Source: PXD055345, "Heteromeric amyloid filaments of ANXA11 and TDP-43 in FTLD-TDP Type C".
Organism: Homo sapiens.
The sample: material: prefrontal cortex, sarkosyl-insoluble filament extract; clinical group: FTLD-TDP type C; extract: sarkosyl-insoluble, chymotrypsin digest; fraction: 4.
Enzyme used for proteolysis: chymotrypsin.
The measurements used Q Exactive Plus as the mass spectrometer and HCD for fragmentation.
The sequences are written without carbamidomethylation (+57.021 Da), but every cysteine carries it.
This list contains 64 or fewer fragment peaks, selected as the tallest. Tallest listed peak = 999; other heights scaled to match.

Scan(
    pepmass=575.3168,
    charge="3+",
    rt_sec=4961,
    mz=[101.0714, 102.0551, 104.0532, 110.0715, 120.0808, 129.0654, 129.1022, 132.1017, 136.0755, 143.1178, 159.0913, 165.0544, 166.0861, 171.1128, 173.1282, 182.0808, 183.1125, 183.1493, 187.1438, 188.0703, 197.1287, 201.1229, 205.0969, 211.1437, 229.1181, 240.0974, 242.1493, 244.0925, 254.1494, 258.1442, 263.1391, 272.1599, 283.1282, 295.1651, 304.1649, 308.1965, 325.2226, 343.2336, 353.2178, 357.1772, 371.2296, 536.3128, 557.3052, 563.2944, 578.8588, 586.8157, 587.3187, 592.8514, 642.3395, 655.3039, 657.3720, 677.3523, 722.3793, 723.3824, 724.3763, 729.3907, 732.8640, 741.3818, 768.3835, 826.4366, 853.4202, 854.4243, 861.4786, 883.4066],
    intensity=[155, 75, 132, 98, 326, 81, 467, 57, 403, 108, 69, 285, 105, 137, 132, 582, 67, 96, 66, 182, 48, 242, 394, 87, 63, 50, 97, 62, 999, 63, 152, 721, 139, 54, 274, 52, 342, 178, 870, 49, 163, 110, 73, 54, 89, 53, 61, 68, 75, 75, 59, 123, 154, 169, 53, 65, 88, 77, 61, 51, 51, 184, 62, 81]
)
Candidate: KTLGGEKFPLIEQTY
Conf.: strong
Modified residues: none
Chemical formula: C80H126N18O24
Precursor mass error: +5.4 ppm
Protein: Synapsin-2 (SYN2, Q92777)
Organism: Homo sapiens
Precursor neutral mass: 1722.929 Da
Fragment annotation: imm. Q 101.0714 | imm. E 102.0551 | imm. F 120.0808 | imm. Y 136.0755 | y1 182.0808 | int(GGE) 244.0925 | int(TLG-H2O) 254.1494 | int(TLG) 272.1599 | y2 283.1282 | b3-H2O 325.2226 | b3 343.2336 | int(LGGE) 357.1772 | b10^2 536.3128 | b11^2 592.8514 | b12^2 657.3720 | b8 861.4786